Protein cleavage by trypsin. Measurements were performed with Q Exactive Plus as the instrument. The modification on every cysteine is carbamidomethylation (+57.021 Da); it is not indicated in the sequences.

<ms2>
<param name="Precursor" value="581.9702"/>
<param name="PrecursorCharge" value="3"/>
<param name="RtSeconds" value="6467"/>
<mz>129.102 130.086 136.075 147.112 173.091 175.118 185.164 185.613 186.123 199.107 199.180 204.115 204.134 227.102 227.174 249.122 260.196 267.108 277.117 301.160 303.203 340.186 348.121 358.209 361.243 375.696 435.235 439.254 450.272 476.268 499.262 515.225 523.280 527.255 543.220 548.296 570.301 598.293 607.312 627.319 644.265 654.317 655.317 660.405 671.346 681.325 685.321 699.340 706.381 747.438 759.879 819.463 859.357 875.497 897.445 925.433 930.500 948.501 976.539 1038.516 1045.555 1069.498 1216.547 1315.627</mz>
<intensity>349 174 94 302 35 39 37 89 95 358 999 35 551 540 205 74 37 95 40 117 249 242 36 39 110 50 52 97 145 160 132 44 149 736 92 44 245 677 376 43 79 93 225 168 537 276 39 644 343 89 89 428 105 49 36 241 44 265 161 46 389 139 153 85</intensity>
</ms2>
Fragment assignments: 147.112 -> y1 +K | 260.196 -> y2 +L | 361.243 -> y3 +T | 476.268 -> y4 +D | 607.312 -> y5 +M | 706.381 -> y6 +V | 819.463 -> y7 +L | 948.501 -> y8 +E | 1045.555 -> y9 +P | 523.280 -> y9++ | 301.160 -> b3 +RGS | 527.255 -> b5 +PE | 598.293 -> b6 +A | 699.340 -> b7 +T | 925.433 -> b9 +PE | 1038.516 -> b10 +L | 129.102 -> y1-H2O | 130.086 -> y1-NH3 | 930.500 -> y8-H2O | 681.325 -> b7-H2O | 499.262 -> a5 | 570.301 -> a6 | 671.346 -> a7 | 173.091 -> internal AT | 199.107 -> internal TP | 227.102 -> internal PE | 340.186 -> internal PEL | 348.121 -> internal MDT | 439.254 -> internal PELV | 685.321 -> internal PELVMD
Candidate: RGSPEATPELVMDTLK - 99%
Bond coverage: 12 of 15
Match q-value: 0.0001
Measured neutral mass: 1742.889 Da